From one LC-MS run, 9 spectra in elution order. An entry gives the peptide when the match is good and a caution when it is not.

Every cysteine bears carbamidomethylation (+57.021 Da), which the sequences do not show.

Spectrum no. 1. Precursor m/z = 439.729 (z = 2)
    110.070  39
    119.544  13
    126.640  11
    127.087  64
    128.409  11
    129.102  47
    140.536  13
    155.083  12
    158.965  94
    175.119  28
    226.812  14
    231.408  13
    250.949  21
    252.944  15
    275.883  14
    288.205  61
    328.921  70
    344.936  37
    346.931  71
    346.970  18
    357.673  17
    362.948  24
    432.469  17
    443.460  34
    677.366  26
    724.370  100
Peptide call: no reliable match

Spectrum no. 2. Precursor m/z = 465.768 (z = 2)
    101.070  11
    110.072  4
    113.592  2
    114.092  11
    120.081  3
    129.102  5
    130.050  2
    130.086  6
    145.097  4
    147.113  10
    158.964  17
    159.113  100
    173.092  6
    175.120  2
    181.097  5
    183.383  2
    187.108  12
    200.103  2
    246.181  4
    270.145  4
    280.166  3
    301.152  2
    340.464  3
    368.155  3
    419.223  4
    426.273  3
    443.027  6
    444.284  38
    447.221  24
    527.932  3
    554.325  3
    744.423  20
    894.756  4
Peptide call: SVTAQPTVK 0.80
Fragment annotation: Q immonium = 101.070, y1-H2O = 129.102, y1-NH3 = 130.086, TA-CO internal = 145.097, y1 = 147.113, a2 = 159.113, TA internal = 173.092, b2 = 187.108, AQ internal = 200.103, y2 = 246.181, b3-H2O = 270.145, TAQ internal = 301.152, y4-H2O = 426.273, y4 = 444.284, y5-H2O = 554.325, y7 = 744.423

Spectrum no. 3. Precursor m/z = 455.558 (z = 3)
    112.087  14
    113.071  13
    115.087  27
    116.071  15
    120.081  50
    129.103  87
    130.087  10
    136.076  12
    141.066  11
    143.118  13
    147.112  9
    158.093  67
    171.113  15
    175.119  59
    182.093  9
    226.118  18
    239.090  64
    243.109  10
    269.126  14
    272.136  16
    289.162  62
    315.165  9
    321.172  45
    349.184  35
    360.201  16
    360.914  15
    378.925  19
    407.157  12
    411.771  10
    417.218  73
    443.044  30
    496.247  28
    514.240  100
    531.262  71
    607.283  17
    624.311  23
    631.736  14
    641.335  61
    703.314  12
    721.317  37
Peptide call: ADKSGFDINGAGGR 0.99
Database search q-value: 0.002
Fragment annotation: R-NH3 immonium = 112.087, F immonium = 120.081, y1-NH3 = 158.093, y1 = 175.119, NGA internal = 243.109, y3-NH3 = 272.136, y3 = 289.162, b3 = 315.165, y4 = 360.201, SGFD internal = 407.157, y5 = 417.218, y6-NH3 = 514.240, y6 = 531.262, b7-H2O = 703.314, b7 = 721.317

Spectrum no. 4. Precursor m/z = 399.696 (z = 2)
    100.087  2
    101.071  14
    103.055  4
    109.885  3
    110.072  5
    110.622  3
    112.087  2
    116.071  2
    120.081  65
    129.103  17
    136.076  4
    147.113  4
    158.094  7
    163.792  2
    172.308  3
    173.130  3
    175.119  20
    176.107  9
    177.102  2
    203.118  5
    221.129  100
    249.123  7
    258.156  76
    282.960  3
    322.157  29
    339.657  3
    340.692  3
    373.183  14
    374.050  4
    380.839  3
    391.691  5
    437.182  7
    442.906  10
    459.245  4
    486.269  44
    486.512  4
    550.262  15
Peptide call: unidentified

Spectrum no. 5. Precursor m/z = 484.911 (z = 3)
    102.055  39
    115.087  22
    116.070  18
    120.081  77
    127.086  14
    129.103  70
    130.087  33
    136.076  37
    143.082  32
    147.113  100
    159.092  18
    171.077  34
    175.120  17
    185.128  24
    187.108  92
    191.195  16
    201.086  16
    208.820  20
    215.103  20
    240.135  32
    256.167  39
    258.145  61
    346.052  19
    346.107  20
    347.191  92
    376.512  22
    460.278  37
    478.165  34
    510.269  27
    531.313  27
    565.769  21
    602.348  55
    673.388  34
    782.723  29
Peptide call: unknown

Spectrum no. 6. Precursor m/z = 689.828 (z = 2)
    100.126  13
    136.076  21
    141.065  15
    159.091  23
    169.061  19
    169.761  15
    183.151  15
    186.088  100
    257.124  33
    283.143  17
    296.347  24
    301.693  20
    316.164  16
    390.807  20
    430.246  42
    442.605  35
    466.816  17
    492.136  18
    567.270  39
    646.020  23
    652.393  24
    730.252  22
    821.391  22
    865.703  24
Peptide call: unknown

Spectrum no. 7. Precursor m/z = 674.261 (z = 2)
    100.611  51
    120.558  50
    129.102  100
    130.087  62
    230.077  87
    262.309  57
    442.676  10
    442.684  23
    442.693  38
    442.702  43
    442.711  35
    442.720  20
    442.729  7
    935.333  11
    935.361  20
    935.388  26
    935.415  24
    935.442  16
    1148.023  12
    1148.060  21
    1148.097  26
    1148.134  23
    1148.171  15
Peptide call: none found

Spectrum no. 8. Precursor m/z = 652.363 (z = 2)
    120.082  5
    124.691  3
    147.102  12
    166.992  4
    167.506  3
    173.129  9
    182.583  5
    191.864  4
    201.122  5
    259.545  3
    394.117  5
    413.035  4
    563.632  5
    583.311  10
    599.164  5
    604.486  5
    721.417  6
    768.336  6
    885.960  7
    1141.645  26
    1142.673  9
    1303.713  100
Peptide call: no reliable match

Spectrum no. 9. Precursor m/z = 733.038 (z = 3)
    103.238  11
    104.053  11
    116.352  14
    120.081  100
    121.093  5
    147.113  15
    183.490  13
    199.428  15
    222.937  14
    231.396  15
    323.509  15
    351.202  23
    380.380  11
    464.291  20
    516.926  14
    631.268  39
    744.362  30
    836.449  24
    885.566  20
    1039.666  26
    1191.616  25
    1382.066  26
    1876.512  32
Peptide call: IPSESMVPEFMIGDTVIGFK 0.90
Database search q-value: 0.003
Fragment annotation: M immonium = 104.053, F immonium = 120.081, y1 = 147.113, y3 = 351.202, y4 = 464.291, b7 = 744.362, y8 = 836.449

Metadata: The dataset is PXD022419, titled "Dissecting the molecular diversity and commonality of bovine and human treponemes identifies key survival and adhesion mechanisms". Experimental condition: material: cell pellet. The enzyme used for digestion was trypsin. Note that the instrument was Q Exactive.